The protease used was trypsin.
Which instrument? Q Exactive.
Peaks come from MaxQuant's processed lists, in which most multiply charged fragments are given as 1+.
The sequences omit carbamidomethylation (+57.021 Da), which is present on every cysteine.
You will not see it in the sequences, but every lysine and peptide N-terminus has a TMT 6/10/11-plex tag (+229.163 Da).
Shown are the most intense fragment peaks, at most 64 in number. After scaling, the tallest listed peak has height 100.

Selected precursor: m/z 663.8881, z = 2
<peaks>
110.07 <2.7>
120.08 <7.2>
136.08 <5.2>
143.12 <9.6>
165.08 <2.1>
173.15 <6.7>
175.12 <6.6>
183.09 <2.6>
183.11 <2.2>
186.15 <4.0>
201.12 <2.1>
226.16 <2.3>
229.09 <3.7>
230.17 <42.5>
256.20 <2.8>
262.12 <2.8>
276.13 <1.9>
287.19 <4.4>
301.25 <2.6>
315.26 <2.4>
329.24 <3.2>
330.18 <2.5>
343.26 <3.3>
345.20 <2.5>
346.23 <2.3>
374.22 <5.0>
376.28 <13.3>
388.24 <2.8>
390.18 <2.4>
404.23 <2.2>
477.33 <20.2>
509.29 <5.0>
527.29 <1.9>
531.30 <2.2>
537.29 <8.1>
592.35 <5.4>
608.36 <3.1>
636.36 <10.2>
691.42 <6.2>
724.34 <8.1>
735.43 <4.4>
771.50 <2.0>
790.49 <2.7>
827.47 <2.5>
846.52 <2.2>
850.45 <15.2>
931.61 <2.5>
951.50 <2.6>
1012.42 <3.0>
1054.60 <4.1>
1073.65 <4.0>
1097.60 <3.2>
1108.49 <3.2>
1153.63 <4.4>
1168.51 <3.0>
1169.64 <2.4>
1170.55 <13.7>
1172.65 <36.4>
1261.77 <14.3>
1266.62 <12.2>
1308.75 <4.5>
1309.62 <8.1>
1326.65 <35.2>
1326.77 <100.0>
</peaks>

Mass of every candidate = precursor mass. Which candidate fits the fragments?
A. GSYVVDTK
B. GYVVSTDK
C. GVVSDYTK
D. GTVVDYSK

Chosen: A (GSYVVDTK). b and y ions matched to peaks: 12 for A, 5 for B, 5 for C and 4 for D.

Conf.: 99%
Ions assigned: p = 1326.77, intact tag = 230.17, y2 = 477.33, b6 = 850.45, y1 = 376.28, b4 = 636.36, b3 = 537.29, y4 = 691.42, y3 = 592.35, immonium Y = 136.08, a3 = 509.29, b2 = 374.22, b5 = 735.43, b1 = 287.19, a4 = 608.36, y5 = 790.49, b7 = 951.50, a2 = 346.23